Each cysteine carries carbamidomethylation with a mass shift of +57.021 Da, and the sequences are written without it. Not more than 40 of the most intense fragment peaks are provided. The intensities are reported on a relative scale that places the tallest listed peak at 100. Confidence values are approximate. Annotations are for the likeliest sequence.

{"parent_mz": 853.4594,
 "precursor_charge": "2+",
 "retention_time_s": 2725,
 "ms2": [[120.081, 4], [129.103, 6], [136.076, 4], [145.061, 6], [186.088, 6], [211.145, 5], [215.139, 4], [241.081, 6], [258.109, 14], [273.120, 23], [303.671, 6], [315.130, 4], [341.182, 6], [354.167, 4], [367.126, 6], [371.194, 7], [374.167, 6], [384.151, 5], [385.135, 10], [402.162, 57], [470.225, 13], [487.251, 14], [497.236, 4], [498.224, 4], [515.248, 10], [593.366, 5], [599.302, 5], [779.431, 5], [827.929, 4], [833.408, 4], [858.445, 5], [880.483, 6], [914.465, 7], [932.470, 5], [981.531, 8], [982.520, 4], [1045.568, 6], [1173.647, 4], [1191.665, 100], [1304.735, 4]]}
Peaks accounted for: y5+ (593.37), y7+ +GE (779.43), y8+ +T (880.48), y9+ +T (981.53), y11+ +PL (1191.67), b2+ +SG (145.06), b3+ +Q (273.12), b4+ +E (402.16), b5+ +I (515.25), y1-H2O+ (129.10), y11-H2O+ (1173.65), b4-H2O+ (384.15), b4-NH3+ (385.14), b5-H2O+ (497.24), b5-NH3+ (498.22), a4+ (374.17), a5+ (487.25), internal-GQ (186.09), internal-IP (211.15), internal-LT (215.14), internal-QE (258.11), internal-GQE (315.13), internal-QEI (371.19), internal-PLTTGE (599.30), F immonium (120.08)
Leading candidate: SGQEIPLTTGEFSVLK
Conf.: 99%
Modifications: none; Formula: C76H124N18O26; Theoretical neutral mass: 1704.8934 Da; Precursor mass error: +6.3 ppm; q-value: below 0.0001; Measured neutral mass: 1704.904 Da; Order not fixed by the main ion series: S1-G2, P6-L7, G10-E11, F12-K16

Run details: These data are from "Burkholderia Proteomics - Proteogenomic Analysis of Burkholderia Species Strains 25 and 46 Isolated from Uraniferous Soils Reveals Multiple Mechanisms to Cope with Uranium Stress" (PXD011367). The specimen is from Burkholderia sp. H5.7(2011). The peptides come from proteins digested with trypsin. Instrument = Q Exactive.